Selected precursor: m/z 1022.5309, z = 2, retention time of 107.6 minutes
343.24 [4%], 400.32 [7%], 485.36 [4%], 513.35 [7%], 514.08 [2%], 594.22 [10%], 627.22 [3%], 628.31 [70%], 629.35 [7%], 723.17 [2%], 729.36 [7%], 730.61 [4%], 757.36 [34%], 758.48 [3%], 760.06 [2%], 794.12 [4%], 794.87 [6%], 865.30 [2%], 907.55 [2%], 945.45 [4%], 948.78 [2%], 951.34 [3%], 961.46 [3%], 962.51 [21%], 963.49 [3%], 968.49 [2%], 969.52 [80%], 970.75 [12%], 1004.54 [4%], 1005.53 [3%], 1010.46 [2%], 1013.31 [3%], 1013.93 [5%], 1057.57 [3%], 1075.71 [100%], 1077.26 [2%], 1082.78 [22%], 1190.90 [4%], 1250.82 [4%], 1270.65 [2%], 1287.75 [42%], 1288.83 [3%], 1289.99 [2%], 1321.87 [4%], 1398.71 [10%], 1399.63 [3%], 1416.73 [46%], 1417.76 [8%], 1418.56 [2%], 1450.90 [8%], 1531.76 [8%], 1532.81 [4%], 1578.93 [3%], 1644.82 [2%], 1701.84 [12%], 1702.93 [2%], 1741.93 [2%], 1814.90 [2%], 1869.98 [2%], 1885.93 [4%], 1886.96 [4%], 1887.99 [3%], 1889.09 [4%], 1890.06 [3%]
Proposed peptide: (tmt)-LGLDEPDLPAAEQYQR
Posterior probability: 0.99
Competing matches: nothing close
Formula: C87[13C]4H143N22[15N]O30; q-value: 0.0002; From protein: Phosphoenolpyruvate synthase (PAPYR_4885, A0ABQ8UKY7); Protein positions: 1359-1374; Protein's organism: Paratrimastix pyriformis; Precursor neutral mass: 2043.047 Da; Residues the ladder does not order: P6-D7
Explained peaks:
b1 343.24
b2 400.32
a3 485.36
b3 513.35
y4 594.22
b4 628.31
b4 iso1 629.35
a5 729.36
b5 757.36
b5 iso1 758.48
y7 865.30
y8-NH3 945.45
b7-H2O 951.34
y8 962.51
y8 iso1 963.49
b7 969.52
y9-H2O 1057.57
y9 1075.71
b8 1082.78
b10 1250.82
y11-NH3 1270.65
y11 1287.75
y11 iso1 1288.83
b11 1321.87
y12-H2O 1398.71
y12 1416.73
y12 iso1 1417.76
b12 1450.90
y13 1531.76
y13 iso1 1532.81
b13 1578.93
y14 1644.82
y15 1701.84
y15 iso1 1702.93
b14 1741.93
b15 1869.98

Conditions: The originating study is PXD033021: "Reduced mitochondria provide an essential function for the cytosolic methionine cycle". The sample comes from Paratrimastix pyriformis. The proteins underwent trypsin digestion. Measured on Orbitrap Fusion (CID). Low-resolution MS/MS; allow 0.5 m/z on fragment masses.